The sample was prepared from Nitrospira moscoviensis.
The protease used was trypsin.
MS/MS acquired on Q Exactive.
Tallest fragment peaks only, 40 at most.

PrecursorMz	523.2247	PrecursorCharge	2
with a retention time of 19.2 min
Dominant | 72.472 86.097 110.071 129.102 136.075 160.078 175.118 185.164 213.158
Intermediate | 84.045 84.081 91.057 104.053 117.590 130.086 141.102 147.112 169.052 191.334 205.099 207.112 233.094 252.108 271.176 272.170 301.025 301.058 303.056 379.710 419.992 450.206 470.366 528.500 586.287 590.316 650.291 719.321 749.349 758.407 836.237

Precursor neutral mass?
Applying (m/z − 1.00728) × 2 yields 1044.435 Da.

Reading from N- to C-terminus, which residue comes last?
R (arginine).

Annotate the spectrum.
84.045 Imm-E-H2O, 104.053 Imm-M, 136.075 Imm-Y, 175.118 y1, 205.099 a2, 233.094 b2, 450.206 y4, 650.291 y6

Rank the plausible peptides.
MTYAEAM(ox)GR
Est. probability: 0.95